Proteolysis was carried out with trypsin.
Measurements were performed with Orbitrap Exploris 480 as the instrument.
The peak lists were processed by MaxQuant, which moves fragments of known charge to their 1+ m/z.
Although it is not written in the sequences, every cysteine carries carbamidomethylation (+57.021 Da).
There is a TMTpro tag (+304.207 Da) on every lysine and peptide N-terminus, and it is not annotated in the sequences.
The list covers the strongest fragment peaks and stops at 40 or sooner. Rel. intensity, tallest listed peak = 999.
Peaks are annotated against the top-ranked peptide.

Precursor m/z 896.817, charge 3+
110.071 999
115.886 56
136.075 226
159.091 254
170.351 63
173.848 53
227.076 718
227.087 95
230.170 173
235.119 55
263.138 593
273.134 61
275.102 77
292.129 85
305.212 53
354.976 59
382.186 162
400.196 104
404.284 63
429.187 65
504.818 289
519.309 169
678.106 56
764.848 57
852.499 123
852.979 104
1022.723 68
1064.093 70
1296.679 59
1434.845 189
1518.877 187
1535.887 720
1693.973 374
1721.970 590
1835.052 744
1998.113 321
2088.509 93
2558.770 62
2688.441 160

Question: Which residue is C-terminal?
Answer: Phenylalanine [F].

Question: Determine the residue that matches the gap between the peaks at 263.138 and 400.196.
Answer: Between the peaks lies a gap of 137.058, matching histidine (H), for which the residue mass is 137.059.

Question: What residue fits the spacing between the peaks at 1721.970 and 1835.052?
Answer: That is a gap of 113.082, so it matches leucine or isoleucine (L/I) (residue mass 113.084).

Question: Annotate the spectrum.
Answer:
imm H 110.071
imm Y 136.075
imm W 159.091
internal HP 235.119
y2 263.138
internal YQ 292.129
whole tag 305.212
y3-H2O 382.186
y3 400.196
b1 404.284
internal QYH 429.187
b4²⁺ 504.818
b2 519.309
b10-NH3²⁺ 852.979
b8 1434.845
b9 1535.887
a10 1693.973
b10 1721.970
b11 1835.052
b12 1998.113
prec 2688.441

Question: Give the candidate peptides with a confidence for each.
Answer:
#1 VDGKPLSETWLYQYHPF 99%

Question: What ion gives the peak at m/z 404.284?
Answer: The identity of the m/z 404.284 peak is b1: the first residue (V), charge 1+.

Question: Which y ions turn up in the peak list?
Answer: y2 and y3.

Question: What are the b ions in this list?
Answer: b1, b2, b4, b8, b9, b10, b11 and b12.

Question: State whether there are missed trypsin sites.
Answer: None present.